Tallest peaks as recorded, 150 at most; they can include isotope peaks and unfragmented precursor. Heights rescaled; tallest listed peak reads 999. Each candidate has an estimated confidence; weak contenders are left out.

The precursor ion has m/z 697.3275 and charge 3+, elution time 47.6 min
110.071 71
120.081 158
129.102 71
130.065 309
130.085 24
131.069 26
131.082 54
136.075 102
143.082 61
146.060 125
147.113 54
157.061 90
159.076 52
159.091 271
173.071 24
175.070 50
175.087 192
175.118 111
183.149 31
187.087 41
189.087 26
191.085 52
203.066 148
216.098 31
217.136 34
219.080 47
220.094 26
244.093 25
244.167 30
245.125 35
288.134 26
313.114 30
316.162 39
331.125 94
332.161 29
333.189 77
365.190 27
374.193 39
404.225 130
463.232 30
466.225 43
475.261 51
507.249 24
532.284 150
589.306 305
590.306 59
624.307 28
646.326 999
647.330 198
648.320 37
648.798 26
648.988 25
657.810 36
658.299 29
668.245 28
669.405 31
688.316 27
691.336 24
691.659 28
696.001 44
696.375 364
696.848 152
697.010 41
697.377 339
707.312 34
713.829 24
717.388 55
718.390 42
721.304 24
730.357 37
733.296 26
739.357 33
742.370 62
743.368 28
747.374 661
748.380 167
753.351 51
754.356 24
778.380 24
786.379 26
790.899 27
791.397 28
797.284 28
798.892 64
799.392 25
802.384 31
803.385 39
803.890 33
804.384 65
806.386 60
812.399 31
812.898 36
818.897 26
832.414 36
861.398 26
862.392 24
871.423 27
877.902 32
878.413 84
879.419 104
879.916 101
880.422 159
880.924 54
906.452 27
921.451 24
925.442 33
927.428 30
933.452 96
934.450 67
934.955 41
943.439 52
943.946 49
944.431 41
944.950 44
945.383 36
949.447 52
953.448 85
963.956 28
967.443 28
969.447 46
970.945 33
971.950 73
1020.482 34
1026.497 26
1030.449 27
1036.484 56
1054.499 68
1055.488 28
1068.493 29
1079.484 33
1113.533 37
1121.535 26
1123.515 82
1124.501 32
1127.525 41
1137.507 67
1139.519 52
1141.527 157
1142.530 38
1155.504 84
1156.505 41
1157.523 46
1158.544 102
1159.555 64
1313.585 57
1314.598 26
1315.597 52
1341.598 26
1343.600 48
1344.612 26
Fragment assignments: 646.326 [y8], 747.374 [y9], 589.306 [y7], 159.091 [imm W], 647.330 [y8+i], 748.380 [y9+i], 880.422 [y17(2+)], 120.081 [imm F], 1141.527 [b10], 532.284 [y6], 203.066 [b2], 404.225 [y4], 175.118 [y1], 136.075 [imm Y], 331.125 [b3], 953.448 [b8], 1123.515 [b10-H2O], 333.189 [y3], 1054.499 [b9], 798.892 [y16(2+)], 143.082 [internal-AA], 806.386 [b7], 590.306 [y7+i], 1036.484 [y11], 880.924 [y17(2+)+i], 131.082 [internal-TG-CO], 949.447 [y10], 159.076 [internal-TG], 475.261 [y5], 175.070 [a2], 1343.600 [b11], 466.225 [y10-H2O(2+)], 374.193 [y9(2+)], 316.162 [y3-NH3], 1142.530 [b10+i], 1113.533 [a10], 245.125 [y2-NH3], 707.312 [b6], 1124.501 [b10-NH3], 216.098 [internal-TGG], 313.114 [b3-H2O], 691.659 [precursor-NH3(3+)], 365.190 [y9-H2O(2+)], 871.423 [y17-H2O(2+)], 189.087 [internal-TS], 1026.497 [a9], 1344.612 [b11+i], 244.093 [internal-DQ], 799.392 [y16(2+)+i], 713.829 [b12-H2O(2+)], 778.380 [a7]
Peptide: SDQYGRVFTSW(+15.99)TGGGAAASR [fair, 75%]
Observed mass: 2088.961 Da

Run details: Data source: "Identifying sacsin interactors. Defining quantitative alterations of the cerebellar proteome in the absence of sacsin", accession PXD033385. Species listed for the study: Homo sapiens and Mus musculus. Recorded for this sample: strain: C57BL/6; material: cerebellum; genotype: wild type; extract: whole tissue lysate (8 M urea); method: Orbitrap Exploris 480. Proteins were cut into peptides with trypsin. Fragmentation type: HCD.